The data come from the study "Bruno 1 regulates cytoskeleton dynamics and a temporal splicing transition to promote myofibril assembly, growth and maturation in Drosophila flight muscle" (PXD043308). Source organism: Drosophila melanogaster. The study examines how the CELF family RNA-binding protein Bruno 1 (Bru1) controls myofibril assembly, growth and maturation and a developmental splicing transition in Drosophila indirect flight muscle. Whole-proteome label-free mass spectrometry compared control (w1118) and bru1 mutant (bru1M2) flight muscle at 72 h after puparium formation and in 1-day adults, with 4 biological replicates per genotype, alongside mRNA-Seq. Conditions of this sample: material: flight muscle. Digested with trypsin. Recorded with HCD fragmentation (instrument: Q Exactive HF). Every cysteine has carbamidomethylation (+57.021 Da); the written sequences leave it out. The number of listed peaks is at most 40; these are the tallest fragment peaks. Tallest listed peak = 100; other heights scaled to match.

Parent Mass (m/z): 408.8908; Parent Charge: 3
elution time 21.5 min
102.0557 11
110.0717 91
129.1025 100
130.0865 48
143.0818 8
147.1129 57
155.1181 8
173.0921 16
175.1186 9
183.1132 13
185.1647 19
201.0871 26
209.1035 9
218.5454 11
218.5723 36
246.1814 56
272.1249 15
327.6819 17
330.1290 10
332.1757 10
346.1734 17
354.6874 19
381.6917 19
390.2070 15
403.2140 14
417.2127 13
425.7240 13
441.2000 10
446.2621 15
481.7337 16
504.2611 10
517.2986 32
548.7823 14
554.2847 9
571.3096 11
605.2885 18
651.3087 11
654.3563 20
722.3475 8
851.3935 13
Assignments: 147.1129 [y1+], 246.1814 [y2+], 446.2621 [y4+], 517.2986 [y5+], 654.3563 [y6+], 327.6819 [y6++], 548.7823 [y10++], 571.3096 [b5+], 354.6874 [b6++], 390.2070 [b7++], 425.7240 [b8++], 129.1025 [y1-H2O+], 130.0865 [y1-NH3+], 504.2611 [y9-H2O++], 183.1132 [b2-NH3+], 441.2000 [b4-NH3+], 554.2847 [b5-NH3+], 346.1734 [b6-NH3++], 381.6917 [b7-NH3++], 417.2127 [b8-NH3++], 481.7337 [b9-NH3++], 403.2140 [precursor-NH3+++], 143.0818 [int. AA], 173.0921 [int. AE-CO], 201.0871 [int. AE], 209.1035 [int. HA], 272.1249 [int. AAE], 330.1290 [int. AEE], 102.0557 [E immonium], 110.0717 [H immonium]
Best hit: KAEELHAAEVK (confidence 0.99)
Modifications: none | Calculated monoisotopic mass: 1223.6510 Da | Mass error: -0.4 ppm | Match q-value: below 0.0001